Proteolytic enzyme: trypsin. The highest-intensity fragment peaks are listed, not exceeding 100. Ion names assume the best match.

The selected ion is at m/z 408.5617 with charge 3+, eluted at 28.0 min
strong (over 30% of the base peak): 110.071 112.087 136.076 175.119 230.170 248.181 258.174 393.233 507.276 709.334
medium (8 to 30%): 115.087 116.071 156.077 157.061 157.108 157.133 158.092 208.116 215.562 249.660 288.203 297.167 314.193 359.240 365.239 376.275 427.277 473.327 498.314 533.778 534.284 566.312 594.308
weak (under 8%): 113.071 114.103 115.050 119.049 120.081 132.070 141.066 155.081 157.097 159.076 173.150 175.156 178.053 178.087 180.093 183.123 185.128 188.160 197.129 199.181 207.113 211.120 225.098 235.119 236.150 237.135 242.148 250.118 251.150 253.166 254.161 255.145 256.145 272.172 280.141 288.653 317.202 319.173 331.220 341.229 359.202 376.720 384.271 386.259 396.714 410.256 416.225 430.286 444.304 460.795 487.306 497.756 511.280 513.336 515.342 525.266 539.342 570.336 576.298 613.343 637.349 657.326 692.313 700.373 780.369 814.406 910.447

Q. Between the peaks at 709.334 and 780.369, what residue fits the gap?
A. Observed 71.035, residue mass 71.037, matched to alanine (A).

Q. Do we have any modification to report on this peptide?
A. Yes. To report: a TMT 6/10/11-plex tag on the N-terminus.

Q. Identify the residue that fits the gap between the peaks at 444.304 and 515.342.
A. Taking the difference yields 71.038, in agreement with alanine (A), residue mass 71.037.

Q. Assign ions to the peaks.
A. 175.12 y1+ +R; 331.22 y2+ +R; 444.30 y3+ +L; 515.34 y4+ +A; 258.17 y4++; 359.20 y6++ +SD; 416.23 y7++ +N; 393.23 b1+ +[TMT6plex]-Y; 507.28 b2+ +N; 594.31 b3+ +S; 709.33 b4+ +D; 780.37 b5+ +A; 157.11 y1-H2O+; 158.09 y1-NH3+; 314.19 y2-NH3+; 427.28 y3-NH3+; 498.31 y4-NH3+; 249.66 y4-NH3++; 613.34 y5-NH3+; 700.37 y6-NH3+; 576.30 b3-H2O+; 692.31 b4-NH3+; 365.24 a1+; 566.31 a3+; 157.13 internal AL-CO; 185.13 internal AL; 341.23 internal ALR; 112.09 R-NH3 immonium; 136.08 Y immonium; 230.17 intact tag

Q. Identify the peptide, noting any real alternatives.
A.
#1 [TMT6plex]-YNSDALRR - confident, 99%

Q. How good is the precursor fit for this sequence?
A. A theoretical m/z of 408.5613 puts the error at +0.9 ppm.

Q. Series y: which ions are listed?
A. y1, y2, y3, y4, y6 and y7.

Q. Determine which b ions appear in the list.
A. b1, b2, b3, b4 and b5.

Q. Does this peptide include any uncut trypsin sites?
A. 1 missed: after R7.